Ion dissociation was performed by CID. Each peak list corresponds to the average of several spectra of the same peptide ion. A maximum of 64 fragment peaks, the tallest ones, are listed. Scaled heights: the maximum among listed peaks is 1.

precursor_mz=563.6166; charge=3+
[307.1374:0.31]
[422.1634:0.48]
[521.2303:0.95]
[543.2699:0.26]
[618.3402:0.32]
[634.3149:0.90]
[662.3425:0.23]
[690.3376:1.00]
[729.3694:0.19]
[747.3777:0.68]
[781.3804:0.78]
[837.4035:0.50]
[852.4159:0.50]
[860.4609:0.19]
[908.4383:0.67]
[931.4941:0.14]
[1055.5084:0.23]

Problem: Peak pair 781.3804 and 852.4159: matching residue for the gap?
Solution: Delta = 71.0355; match: alanine (A) (residue mass 71.0371).

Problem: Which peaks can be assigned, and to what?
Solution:
- y2, 307.1374
- y3, 422.1634
- y4, 521.2303
- y5, 634.3149
- y6, 781.3804
- y7, 852.4159
- b5, 543.2699
- b6, 690.3376
- b7, 837.4035
- b8, 908.4383
- b9, 1055.5084
- a6, 662.3425

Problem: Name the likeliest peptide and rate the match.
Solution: KIGDEFFAFIVDC[+57.0215]K (0.99)

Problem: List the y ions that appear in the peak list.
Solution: y2, y3, y4, y5, y6 and y7.

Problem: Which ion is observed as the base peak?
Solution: The peak at m/z 690.3376 is assigned to b6, which represents the first 6 residues (KIGDEF), charge 1+.

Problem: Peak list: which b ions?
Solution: b5, b6, b7, b8 and b9.